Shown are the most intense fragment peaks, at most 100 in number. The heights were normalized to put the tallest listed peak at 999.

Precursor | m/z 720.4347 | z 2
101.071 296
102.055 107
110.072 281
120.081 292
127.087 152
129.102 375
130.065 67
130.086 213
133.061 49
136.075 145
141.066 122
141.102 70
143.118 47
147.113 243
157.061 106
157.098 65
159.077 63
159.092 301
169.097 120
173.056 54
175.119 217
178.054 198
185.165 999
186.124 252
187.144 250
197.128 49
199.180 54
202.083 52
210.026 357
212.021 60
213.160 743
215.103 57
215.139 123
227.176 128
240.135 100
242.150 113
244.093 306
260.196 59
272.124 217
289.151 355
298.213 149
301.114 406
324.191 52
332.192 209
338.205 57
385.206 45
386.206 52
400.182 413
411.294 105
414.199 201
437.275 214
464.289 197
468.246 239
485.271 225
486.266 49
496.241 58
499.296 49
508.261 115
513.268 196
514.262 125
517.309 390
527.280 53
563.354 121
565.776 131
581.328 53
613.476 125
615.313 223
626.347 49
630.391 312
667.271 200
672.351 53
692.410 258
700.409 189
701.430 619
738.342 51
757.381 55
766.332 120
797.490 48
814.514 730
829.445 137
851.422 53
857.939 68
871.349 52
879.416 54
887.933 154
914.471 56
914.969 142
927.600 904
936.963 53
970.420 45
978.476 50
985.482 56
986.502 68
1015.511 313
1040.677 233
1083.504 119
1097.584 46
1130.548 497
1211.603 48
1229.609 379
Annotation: 147.113: y1 +K, 332.192: y3 +GQ, 517.309: y4 +K[Carbamidomethyl], 630.391: y5 +I, 701.430: y6 +A, 814.514: y7 +L, 927.600: y8 +L, 1040.677: y9 +I, 157.098: b2 +VG, 272.124: b3 +D, 400.182: b4 +Q, 513.268: b5 +I, 626.347: b6 +L, 130.086: y1-NH3, 499.296: y4-H2O, 797.490: y7-NH3, 496.241: b5-NH3, 129.102: a2, 485.271: a5, 298.213: int(LLA), 301.114: int(GDQ), 411.294: int(ILLA), 414.199: int(GDQI), 101.071: imm Q
Proposed peptides:
1. VGDQILLAIK[Carbamidomethyl]GQK	fair
Measured neutral mass: 1438.855 Da

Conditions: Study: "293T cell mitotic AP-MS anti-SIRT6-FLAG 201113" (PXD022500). Taxon: Homo sapiens. Sample conditions: strain: HEK293T; material: cells; treatment: paclitaxel (mitotic arrest); time: mitosis; medium: DMEM with 10% fetal bovine serum; extract: anti-FLAG immunoprecipitation, in-gel digest. Cleavage enzyme: trypsin. Fragmentation by HCD; spectra measured on Q Exactive HF.